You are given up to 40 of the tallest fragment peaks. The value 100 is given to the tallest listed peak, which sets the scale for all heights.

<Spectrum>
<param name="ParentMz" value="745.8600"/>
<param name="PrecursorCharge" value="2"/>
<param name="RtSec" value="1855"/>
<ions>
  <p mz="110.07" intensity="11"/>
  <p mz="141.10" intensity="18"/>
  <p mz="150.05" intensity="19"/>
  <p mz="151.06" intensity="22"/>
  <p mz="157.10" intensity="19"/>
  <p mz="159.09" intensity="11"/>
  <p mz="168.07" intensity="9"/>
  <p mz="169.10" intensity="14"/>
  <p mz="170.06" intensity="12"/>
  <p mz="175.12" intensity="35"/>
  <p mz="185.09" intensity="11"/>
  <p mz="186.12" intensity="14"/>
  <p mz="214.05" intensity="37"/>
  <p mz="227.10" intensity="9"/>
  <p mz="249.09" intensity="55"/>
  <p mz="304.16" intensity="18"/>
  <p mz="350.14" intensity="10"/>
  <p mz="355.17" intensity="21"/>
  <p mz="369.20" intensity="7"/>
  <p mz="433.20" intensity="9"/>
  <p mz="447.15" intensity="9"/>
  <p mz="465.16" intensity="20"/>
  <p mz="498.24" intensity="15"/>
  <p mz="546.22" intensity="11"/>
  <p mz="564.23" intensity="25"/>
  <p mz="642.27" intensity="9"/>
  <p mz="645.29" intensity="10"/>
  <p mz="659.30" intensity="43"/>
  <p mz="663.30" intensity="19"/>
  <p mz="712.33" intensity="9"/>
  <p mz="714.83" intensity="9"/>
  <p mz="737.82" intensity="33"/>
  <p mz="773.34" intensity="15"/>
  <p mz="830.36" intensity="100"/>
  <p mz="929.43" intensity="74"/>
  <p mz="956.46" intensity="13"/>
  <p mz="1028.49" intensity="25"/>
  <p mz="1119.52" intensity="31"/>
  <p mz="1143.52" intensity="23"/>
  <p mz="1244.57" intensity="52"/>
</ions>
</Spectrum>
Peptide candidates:
* WK[Carbamidomethyl]YMIVDEGHR | 55%
* [Carbamidomethyl]-WKYMIVDEGHR | 20%
Explained peaks (first sequence): {"imm H": 110.07, "imm W": 159.09, "y1": 175.12, "b2-NH3": 355.17, "y3": 369.20, "y4": 498.24, "y6": 712.33, "y8": 956.46, "y9": 1119.52}

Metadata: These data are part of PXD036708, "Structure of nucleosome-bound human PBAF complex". Sample from Homo sapiens. The sample: strain: Expi293F; material: purified recombinant PBAF complex bound to acetylated nucleosome; treatment: DSS cross-linking with ADP-BeF3. Enzyme: trypsin. Fragment spectra were generated by HCD and measured on Q Exactive.